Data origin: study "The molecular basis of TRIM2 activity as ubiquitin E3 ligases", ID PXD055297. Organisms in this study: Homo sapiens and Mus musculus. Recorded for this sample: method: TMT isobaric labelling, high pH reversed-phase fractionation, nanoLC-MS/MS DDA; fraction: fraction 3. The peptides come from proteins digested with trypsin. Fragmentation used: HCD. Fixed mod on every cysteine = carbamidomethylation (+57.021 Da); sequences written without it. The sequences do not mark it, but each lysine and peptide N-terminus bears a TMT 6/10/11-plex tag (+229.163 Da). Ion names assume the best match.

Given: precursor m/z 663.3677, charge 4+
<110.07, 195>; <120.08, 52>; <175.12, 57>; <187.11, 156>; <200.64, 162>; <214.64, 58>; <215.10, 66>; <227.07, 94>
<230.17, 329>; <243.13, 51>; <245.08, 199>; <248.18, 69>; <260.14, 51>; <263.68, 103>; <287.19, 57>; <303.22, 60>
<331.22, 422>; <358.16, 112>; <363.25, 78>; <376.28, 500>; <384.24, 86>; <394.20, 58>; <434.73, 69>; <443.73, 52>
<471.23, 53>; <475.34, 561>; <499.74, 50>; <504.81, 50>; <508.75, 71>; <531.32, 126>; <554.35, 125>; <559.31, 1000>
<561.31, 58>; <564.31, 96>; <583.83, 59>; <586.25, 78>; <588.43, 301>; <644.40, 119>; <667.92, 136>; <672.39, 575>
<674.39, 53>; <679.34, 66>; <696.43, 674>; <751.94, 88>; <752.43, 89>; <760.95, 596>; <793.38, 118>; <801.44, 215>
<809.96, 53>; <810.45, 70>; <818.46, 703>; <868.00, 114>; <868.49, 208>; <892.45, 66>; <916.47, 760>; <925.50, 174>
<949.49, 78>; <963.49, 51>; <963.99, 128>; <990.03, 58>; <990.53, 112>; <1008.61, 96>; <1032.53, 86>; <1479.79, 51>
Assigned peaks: y1 +K 376.28, y2 +V 475.34, y3 +L 588.43, y4++ +H 363.25, y6 +PW 1008.61, y6++ 504.81, y9++ +GIR 667.92, y10++ +G 696.43, y11++ +E 760.95, y12++ +D 818.46, y13++ +V 868.00, y14++ +D 925.50, y15++ +E 990.03, b1 +T 331.22, b3 +PM 559.31, b4 +L 672.39, b5 +E 801.44, b6 +D 916.47, b15++ 963.49, y11-H2O++ 751.94, y11-NH3++ 752.43, a1 303.22, a3 531.32, a4 644.40, internal-DV-CO 187.11, internal-DV 215.10, internal-ED-H2O 227.07, internal-LE 243.13, internal-ED 245.08, internal-LED 358.16, internal-PMLED 586.25, imm H 110.07, tag ion 230.17, y13++ 13C 868.49, y15++ 13C 990.53
Likeliest peptide: TPMLEDVDEGGIRPWHLVK
Assignment confidence: 0.99
Chemical formula: C114[13C]8H194N28[15N]2O33S; Monoisotopic mass: 2649.4354 Da; Explained intensity: 81%; Bond coverage: 14 of 18; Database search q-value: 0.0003; Stretches of unproven order: P2-M3, G11-R13, P14-W15